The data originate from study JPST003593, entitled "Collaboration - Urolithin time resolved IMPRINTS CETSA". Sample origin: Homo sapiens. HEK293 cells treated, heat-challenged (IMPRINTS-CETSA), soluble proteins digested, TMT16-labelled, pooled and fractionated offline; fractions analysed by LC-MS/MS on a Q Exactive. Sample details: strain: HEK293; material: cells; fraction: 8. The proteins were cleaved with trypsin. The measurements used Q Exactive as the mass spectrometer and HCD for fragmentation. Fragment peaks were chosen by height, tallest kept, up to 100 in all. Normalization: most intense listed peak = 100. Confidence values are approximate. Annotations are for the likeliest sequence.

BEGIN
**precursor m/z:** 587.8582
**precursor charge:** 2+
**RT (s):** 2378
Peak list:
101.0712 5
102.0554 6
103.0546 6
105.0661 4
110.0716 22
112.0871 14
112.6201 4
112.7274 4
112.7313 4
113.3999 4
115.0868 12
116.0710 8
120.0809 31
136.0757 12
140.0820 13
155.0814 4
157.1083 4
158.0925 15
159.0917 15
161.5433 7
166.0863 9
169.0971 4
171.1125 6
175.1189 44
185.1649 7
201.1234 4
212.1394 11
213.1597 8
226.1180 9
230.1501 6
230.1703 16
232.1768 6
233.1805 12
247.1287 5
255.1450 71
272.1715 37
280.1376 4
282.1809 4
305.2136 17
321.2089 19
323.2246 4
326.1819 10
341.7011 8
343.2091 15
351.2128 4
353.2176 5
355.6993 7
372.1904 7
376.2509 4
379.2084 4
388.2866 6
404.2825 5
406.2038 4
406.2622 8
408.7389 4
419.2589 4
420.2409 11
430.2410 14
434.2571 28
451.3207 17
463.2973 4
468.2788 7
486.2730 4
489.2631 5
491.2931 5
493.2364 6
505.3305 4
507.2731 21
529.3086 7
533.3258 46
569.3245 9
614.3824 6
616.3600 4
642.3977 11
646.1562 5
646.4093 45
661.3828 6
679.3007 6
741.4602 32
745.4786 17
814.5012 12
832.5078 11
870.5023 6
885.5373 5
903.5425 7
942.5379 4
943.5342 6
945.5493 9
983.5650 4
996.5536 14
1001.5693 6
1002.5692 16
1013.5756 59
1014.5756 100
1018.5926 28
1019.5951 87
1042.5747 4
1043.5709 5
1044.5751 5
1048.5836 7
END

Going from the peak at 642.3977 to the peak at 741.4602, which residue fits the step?
The spacing of 99.0625 matches valine (V), whose residue mass is 99.0684.

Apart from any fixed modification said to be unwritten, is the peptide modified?
Affirmative: a TMTpro tag on the N-terminus.

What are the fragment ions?
175.1189  y1 +R
272.1715  y2 +P
343.2091  y3 +A
430.2410  y4 +S
529.3086  y5 +V
642.3977  y6 +L
741.4602  y7 +V
434.2571  b1 +[TMTpro]-E
533.3258  b2 +V
646.4093  b3 +L
745.4786  b4 +V
832.5078  b5 +S
903.5425  b6 +A
157.1083  y1-H2O
158.0925  y1-NH3
255.1450  y2-NH3
326.1819  y3-NH3
814.5012  b5-H2O
885.5373  b6-H2O
406.2622  a1
505.3305  a2
102.0554  imm(E)
112.0871  imm(R-NH3)
305.2136  whole tag

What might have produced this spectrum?
[TMTpro]-EVLVSAPR [almost certain]

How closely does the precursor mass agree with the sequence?
m/z (calc) = 587.8594; error = -2.0 ppm.

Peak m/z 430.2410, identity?
The signal at m/z 430.2410 corresponds to y4, namely the last 4 residues (SAPR), charge 1+.